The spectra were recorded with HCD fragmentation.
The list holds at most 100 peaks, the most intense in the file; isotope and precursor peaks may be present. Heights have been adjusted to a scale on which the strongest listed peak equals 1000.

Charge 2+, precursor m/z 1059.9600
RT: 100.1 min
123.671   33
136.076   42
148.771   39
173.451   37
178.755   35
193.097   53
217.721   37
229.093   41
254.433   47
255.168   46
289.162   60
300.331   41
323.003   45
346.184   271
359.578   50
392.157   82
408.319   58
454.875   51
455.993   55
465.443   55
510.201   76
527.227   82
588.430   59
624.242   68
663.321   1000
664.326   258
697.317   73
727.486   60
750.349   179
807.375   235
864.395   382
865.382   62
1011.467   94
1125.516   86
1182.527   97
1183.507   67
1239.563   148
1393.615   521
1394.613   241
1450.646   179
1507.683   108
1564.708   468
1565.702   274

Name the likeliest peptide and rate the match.
GYNGYGGGPGGGNFGGSPGYGGGR
Conf.: secure
Next best: n/a

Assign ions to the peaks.
Y immonium 136.076, a2+ 193.097, int(GGN) 229.093, y3+ 289.162, y4+ 346.184, b4+ 392.157, y7+ 663.321, y7+ isotope 664.326, y16++ 697.317, y8+ 750.349, y9+ 807.375, y10+ 864.395, y11+ 1011.467, y12+ 1125.516, y13+ 1182.527, y14+ 1239.563, y16+ 1393.615, y16+ isotope 1394.613, y17+ 1450.646, y18+ 1507.683

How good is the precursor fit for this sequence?
Error in ppm: +5.4 (calculated m/z 1059.9543).

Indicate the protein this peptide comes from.
Heterogeneous nuclear ribonucleoproteins A2/B1 (HNRNPA2B1, P22626), residues 243 to 266.